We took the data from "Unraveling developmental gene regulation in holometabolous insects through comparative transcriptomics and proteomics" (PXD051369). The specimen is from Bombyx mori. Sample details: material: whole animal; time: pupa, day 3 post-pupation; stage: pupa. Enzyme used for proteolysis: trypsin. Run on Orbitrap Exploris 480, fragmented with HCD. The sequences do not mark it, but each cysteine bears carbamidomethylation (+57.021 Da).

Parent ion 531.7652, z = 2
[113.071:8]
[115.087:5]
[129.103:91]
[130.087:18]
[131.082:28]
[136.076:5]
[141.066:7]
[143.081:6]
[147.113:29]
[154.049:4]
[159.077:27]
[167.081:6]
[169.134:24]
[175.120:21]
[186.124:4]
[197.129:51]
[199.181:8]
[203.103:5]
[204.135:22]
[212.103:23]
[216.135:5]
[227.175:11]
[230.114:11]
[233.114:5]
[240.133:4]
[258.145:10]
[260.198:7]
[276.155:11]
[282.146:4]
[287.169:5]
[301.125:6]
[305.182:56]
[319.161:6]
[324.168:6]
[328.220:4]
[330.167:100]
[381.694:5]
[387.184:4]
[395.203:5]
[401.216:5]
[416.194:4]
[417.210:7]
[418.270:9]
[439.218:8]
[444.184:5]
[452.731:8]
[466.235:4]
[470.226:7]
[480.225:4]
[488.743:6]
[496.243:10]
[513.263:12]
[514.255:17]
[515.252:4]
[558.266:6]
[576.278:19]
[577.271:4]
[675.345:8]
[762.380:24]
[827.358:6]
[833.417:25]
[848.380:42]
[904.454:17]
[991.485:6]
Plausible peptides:
* ASAASVHYEK, probability 99%
Modified residues: none | Molecular formula: C46H71N13O16 | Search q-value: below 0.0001 | Stretches of unproven order: none
Marked peaks: 129.103 [y1-H2O+] | 130.087 [y1-NH3+] | 131.082 [a2+] | 136.076 [immonium Y] | 141.066 [b2-H2O+] | 147.113 [y1+] | 159.077 [b2+] | 212.103 [b3-H2O+] | 230.114 [b3+] | 258.145 [y2-H2O+] | 276.155 [y2+] | 324.168 [int. SVH] | 381.694 [y6++] | 395.203 [int. ASVH] | 417.210 [y7++] | 439.218 [y3+] | 452.731 [y8++] | 496.243 [y9++] | 558.266 [y4-H2O+] | 576.278 [y4+] | 675.345 [y5+] | 762.380 [y6+] | 833.417 [y7+] | 904.454 [y8+] | 991.485 [y9+]